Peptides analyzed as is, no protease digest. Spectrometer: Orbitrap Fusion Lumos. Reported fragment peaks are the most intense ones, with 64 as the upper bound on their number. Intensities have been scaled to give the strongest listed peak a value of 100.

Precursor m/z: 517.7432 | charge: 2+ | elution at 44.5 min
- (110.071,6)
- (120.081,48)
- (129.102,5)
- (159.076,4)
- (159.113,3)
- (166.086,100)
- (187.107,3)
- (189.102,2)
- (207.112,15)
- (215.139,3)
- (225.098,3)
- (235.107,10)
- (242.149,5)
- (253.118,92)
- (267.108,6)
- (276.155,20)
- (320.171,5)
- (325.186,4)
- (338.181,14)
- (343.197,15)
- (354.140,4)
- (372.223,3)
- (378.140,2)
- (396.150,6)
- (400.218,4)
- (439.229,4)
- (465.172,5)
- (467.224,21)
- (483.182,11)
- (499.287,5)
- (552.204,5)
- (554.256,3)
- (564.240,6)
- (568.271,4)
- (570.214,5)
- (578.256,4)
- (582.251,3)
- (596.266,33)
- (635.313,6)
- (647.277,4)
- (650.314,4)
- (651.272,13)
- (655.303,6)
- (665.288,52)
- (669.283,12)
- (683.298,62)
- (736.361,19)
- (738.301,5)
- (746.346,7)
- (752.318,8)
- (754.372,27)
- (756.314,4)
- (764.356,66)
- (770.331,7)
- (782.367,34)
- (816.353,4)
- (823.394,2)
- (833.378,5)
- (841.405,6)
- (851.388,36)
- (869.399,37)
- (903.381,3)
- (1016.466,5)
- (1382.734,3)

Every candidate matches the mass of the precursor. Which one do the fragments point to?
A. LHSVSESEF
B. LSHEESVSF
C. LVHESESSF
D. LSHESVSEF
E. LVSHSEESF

It is B, LSHEESVSF. Tally of matched b and y ions: 3 for A, 8 for B, 4 for C, 6 for D and 4 for E.

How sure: high
Assigned peaks: {"110.071": "H immonium", "120.081": "F immonium", "159.113": "internal SV-CO", "166.086": "y1+", "187.107": "internal SV", "225.098": "internal SH", "235.107": "y2-H2O+", "253.118": "y2+", "267.108": "internal HE", "320.171": "b3-H2O+", "338.181": "b3+", "354.140": "internal SHE", "378.140": "internal HEE-H2O", "396.150": "internal HEE", "439.229": "a4+", "467.224": "b4+", "483.182": "internal SHEE", "568.271": "a5+", "578.256": "b5-H2O+", "596.266": "b5+", "655.303": "a6+", "665.288": "b6-H2O+", "683.298": "b6+", "754.372": "a7+", "764.356": "b7-H2O+", "782.367": "b7+", "816.353": "y7-H2O+", "841.405": "a8+", "851.388": "b8-H2O+", "869.399": "b8+", "903.381": "y8-H2O+"}